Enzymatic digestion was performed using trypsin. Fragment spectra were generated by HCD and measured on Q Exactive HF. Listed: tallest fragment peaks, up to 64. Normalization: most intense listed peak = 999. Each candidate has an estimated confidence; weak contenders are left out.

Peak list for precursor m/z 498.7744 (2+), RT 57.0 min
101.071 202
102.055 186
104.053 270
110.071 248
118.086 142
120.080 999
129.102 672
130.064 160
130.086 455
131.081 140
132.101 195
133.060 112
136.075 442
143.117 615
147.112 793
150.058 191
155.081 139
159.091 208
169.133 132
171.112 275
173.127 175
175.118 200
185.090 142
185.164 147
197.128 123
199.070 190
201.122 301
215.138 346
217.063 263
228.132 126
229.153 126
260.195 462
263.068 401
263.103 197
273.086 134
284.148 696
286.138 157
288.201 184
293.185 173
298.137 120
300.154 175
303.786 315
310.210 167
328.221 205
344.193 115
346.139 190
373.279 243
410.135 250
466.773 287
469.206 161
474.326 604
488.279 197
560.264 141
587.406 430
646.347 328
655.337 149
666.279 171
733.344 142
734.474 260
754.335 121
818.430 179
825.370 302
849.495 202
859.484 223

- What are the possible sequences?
  M[Oxidation]DFITLLK
Confidence: near certain, 99%

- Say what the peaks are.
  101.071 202 ?
102.055 186 ?
104.053 270 immonium M
110.071 248 ?
118.086 142 ?
120.080 999 immonium F
129.102 672 y1-H2O
130.064 160 ?
130.086 455 y1-NH3
131.081 140 ?
132.101 195 ?
133.060 112 ?
136.075 442 ?
143.117 615 ?
147.112 793 y1
150.058 191 ?
155.081 139 ?
159.091 208 ?
169.133 132 ?
171.112 275 ?
173.127 175 ?
175.118 200 ?
185.090 142 ?
185.164 147 ?
197.128 123 ?
199.070 190 b2-CH4SO
201.122 301 ?
215.138 346 ?
217.063 263 ?
228.132 126 ?
229.153 126 y4-NH3++
260.195 462 y2
263.068 401 b2
263.103 197 ?
273.086 134 ?
284.148 696 ?
286.138 157 ?
288.201 184 ?
293.185 173 ?
298.137 120 ?
300.154 175 ?
303.786 315 ?
310.210 167 internal ITL-H2O
328.221 205 internal ITL
344.193 115 ?
346.139 190 b3-CH4SO
373.279 243 y3
410.135 250 b3
466.773 287 parent-CH4SO++
469.206 161 ?
474.326 604 y4
488.279 197 ?
560.264 141 b5-CH4SO
587.406 430 y5
646.347 328 ?
655.337 149 ?
666.279 171 ?
733.344 142 ?
734.474 260 y6
754.335 121 ?
818.430 179 ?
825.370 302 ?
849.495 202 y7
859.484 223 ?

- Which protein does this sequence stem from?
  Uncharacterized protein LOC116288165 isoform X1 (LOC116288165, A0A6P8HDY0, Actinia tenebrosa), residues 108 to 115.

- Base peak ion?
  m/z 120.080 is immonium F: the immonium ion of phenylalanine.

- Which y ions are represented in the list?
  y1, y2, y3, y4, y5, y6 and y7.